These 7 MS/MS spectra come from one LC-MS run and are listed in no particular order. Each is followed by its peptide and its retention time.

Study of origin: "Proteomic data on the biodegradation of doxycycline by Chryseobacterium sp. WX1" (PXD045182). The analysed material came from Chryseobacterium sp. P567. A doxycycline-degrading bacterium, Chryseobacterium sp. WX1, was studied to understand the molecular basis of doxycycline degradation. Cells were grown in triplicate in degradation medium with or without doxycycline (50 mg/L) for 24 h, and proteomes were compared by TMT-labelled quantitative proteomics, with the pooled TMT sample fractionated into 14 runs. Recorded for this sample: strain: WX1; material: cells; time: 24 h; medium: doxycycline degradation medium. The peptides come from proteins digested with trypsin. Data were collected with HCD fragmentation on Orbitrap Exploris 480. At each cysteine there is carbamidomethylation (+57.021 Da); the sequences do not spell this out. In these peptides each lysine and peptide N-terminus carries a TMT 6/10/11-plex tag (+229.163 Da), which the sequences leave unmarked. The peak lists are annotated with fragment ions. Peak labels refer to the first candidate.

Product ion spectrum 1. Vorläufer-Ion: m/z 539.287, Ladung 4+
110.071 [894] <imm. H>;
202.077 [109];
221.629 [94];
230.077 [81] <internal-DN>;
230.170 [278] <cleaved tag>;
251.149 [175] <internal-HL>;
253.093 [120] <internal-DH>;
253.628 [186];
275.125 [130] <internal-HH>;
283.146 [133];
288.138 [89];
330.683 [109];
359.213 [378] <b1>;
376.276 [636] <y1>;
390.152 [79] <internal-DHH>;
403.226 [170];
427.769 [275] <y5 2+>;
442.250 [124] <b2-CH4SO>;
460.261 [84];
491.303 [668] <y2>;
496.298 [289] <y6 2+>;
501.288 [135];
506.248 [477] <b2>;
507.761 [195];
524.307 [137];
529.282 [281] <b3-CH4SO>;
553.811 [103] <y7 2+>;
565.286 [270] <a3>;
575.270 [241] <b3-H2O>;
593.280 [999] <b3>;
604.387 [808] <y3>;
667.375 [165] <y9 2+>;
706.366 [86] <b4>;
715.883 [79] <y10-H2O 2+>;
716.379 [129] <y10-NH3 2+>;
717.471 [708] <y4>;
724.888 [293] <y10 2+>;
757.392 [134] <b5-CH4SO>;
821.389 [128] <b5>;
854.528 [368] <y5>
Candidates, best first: {"EM[Oxidation]SLDNLDHHLLDK": 0.99}
tR = 30.9 min

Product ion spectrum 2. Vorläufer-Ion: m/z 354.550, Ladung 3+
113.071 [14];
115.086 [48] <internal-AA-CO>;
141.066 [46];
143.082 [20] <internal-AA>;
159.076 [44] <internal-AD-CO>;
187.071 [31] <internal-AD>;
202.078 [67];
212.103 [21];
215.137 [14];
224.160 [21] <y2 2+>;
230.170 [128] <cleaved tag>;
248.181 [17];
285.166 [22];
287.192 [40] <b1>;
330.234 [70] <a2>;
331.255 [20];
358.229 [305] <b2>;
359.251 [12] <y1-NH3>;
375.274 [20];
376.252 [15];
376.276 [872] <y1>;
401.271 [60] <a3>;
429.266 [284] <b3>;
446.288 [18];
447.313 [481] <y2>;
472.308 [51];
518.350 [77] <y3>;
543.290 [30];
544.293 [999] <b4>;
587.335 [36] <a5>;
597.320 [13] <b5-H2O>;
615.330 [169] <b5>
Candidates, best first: {"GAADAAK": 0.99}
tR = 12.2 min

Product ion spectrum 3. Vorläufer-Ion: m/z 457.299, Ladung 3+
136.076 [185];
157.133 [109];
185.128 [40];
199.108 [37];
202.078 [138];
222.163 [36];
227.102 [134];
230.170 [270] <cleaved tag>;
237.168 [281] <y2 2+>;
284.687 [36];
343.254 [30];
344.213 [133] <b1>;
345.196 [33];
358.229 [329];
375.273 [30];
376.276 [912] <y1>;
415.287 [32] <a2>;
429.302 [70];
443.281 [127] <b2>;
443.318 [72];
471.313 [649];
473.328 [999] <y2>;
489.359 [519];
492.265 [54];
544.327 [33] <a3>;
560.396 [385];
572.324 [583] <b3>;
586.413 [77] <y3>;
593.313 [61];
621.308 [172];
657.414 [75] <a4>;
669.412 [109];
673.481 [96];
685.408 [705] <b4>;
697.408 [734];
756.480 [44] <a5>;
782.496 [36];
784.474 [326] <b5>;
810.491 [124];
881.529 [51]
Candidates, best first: {"NVELVLPK": 0.99}
tR = 35.6 min

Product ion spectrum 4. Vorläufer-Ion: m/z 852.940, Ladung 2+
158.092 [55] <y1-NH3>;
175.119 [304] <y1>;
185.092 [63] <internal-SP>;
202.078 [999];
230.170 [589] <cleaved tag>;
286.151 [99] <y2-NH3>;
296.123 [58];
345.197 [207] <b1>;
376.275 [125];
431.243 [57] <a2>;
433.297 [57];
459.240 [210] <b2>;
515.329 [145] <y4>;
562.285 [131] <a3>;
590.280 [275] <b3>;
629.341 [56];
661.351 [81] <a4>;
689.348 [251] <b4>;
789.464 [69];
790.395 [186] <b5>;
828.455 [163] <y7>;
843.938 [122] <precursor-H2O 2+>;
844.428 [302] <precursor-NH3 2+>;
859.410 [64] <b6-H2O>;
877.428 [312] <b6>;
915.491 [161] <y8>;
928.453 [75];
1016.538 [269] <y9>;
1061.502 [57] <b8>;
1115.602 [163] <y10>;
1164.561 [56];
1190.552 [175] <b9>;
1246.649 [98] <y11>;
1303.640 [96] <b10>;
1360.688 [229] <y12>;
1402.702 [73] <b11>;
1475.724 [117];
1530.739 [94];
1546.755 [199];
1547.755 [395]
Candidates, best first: {"DNMVTSPSELVQR": 0.99}
tR = 28.5 min

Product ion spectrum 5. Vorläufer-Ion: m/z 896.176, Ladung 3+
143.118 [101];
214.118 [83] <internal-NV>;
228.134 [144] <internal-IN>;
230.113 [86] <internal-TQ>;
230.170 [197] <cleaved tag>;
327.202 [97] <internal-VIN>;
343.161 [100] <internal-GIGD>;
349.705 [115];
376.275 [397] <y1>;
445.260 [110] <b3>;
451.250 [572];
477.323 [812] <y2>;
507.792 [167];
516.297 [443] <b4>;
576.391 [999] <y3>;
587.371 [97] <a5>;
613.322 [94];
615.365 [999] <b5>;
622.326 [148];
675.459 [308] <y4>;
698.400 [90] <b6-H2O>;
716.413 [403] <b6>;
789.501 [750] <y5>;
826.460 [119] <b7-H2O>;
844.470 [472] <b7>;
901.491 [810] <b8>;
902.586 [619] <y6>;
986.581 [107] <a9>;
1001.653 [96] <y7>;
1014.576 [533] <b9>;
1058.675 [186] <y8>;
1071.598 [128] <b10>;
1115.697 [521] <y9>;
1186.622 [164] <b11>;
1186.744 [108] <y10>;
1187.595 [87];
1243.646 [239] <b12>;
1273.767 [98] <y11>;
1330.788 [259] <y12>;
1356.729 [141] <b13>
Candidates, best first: {"GSAAVTQGIGDGLGSAGGVINVVTK": 0.99}
tR = 38.8 min

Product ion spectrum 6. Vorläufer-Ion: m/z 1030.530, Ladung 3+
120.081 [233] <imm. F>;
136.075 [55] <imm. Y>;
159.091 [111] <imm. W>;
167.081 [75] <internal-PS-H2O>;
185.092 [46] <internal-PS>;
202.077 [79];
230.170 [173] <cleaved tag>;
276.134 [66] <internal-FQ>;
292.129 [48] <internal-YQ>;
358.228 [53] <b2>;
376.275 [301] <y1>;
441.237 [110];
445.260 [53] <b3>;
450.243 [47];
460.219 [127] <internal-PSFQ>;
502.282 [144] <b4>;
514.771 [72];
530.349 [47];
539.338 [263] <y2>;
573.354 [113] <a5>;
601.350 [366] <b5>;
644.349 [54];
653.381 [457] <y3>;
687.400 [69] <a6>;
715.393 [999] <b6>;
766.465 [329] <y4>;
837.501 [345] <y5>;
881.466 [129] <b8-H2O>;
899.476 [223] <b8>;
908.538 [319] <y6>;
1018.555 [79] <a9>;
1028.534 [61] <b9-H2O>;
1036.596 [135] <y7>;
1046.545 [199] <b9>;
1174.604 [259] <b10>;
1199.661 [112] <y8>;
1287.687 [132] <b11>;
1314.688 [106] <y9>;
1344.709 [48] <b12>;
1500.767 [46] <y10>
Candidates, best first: {"GASGVNPSFQLGTGSWDYQAALNYK": 0.99}
tR = 40.7 min

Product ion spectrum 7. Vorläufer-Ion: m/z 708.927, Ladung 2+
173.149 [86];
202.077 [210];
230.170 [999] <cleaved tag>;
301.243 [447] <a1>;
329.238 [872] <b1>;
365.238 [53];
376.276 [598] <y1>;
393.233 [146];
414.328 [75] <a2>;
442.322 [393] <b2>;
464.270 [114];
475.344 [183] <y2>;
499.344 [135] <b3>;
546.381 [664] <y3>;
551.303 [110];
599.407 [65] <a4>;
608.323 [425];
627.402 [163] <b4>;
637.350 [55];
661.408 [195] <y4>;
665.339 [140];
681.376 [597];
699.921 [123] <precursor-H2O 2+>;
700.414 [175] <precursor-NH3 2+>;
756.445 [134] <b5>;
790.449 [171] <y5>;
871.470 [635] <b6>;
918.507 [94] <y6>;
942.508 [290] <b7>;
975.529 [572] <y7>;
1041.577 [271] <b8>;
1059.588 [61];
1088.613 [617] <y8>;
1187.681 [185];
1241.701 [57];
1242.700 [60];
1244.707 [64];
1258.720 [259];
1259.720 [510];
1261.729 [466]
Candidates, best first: {"VIGQEDAVK": 0.99}
tR = 24.5 min